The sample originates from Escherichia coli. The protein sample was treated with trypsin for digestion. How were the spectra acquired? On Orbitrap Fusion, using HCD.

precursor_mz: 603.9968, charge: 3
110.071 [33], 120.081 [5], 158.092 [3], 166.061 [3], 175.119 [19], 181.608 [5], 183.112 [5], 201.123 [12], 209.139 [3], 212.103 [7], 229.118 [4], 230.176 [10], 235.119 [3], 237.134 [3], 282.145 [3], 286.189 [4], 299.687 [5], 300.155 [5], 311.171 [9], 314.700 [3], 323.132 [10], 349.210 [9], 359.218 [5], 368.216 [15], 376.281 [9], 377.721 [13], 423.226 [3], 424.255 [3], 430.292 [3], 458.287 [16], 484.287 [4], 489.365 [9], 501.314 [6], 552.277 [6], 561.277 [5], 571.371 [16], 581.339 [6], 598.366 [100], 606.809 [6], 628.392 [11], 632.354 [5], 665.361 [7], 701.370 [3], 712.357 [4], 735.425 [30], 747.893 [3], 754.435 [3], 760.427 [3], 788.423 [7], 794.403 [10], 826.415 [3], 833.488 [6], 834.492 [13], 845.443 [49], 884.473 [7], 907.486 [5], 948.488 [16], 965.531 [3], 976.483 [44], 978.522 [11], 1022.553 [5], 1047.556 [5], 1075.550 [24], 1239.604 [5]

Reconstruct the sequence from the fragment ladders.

The precursor sits at m/z 603.9968 with charge 3+, so the neutral mass is 1808.969 Da.

For the y series, read from the C-terminus and start from water plus a proton (19.018):
y1 175.119: +156.101 = R
y(n) 501.314: +326.195 = an unassigned stretch
y(n) 598.366: +97.052 = P
y(n) 735.425: +137.059 = H
y(n) 834.492: +99.067 = V
y(n) 965.531: +131.039 = M
y(n) 1022.553: +57.022 = G
y(n) 1239.604: +217.051 = a gap that fits C(+57.02) + G (order open)
From the final y ion to the full peptide (MH+): 570.37 = an unassigned stretch

b-ion ladder, read starting at the N-terminus, from a single proton (1.007):
b1 359.218: +358.211 = E with the terminal +229.16
b2 458.287: +99.069 = V
b3 571.371: +113.084 = L/I
b4 628.392: +57.021 = G
b5 788.423: +160.031 = C(+57.02)
b6 845.443: +57.020 = G
b7 976.483: +131.040 = M
b8 1075.550: +99.067 = V

Reading, N- to C-terminus: [TMT6plex]-EVLGC[Carbamidomethyl]GMVHP[326.195]R (unresolved stretches are given as masses). Leu and Ile weigh the same, so both are written L.

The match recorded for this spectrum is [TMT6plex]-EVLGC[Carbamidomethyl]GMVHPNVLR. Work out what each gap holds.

- NVL: calculated 326.195, observed 326.195
Calculated mass 1808.959 Da; observed 1808.969 Da.

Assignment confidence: very high
Identified fragments: 110.071 is H immonium | 158.092 is y1-17 | 175.119 is y1 | 209.139 is internal VH-28 | 212.103 is internal PN | 235.119 is internal HP | 237.134 is internal VH | 299.687 is y5^2+ | 311.171 is internal PNV | 359.218 is b1 | 368.216 is y6^2+ | 424.255 is internal PNVL | 430.292 is a2 | 458.287 is b2 | 484.287 is y4-17 | 501.314 is y4 | 571.371 is b3 | 581.339 is y5-17 | 598.366 is y5 | 606.809 is b9^2+ | 628.392 is b4 | 712.357 is b11^2+ | 735.425 is y6 | 760.427 is a5 | 788.423 is b5 | 834.492 is y7 | 845.443 is b6 | 948.488 is a7 | 965.531 is y8 | 976.483 is b7 | 1022.553 is y9 | 1047.556 is a8 | 1075.550 is b8 | 1239.604 is y11